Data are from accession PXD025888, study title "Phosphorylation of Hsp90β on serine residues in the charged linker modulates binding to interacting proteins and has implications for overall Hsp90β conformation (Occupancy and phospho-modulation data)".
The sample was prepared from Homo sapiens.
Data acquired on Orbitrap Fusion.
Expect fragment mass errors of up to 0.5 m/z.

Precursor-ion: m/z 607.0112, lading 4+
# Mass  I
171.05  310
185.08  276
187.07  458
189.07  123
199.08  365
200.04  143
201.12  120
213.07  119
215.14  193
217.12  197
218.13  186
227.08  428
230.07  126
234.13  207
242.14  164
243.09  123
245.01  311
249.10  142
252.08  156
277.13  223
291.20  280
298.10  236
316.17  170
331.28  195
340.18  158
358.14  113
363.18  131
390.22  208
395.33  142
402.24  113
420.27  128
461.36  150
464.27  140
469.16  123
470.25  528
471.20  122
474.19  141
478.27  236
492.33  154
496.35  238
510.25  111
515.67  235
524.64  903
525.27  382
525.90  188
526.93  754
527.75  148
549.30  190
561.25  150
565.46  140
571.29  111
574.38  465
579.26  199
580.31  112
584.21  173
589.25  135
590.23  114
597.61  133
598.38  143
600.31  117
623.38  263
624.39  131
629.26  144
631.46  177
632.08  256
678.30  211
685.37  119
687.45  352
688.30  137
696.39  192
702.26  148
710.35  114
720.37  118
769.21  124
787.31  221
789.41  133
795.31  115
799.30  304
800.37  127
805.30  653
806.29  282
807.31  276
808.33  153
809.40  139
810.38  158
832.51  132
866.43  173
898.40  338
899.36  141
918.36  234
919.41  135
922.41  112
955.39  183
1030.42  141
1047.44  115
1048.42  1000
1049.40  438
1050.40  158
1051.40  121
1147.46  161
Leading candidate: ESEDK[Label:13C(6)15N(2)]PEIEDVGS[Phospho]DEEEEK[Label:13C(6)15N(2)]K[Label:13C(6)15N(2)] (confident)
Molecular formula: C76[13C]18H150N17[15N]6O48P
Calculated mass: 2424.0167 Da
Share of listed intensity explained: 20%
Bond coverage: 7 of 19
Measured neutral mass: 2424.016 Da
Residues whose order the peaks leave open: E1-S2, E3-D10, V11-S13, D14-E15
Annotated peaks: {"1048.42": "y9-H3PO4+ or b9-NH3+", "805.30": "b7-H2O+", "199.08": "b2-H2O+", "806.29": "b7-H2O+ iso1", "291.20": "y2+", "623.38": "y10++", "678.30": "y5+", "579.26": "b5-H2O+", "217.12": "b2+", "549.30": "y4+", "789.41": "y6-H2O+", "420.27": "y3+", "189.07": "a2+", "1047.44": "b9-H2O+", "922.41": "y7+"}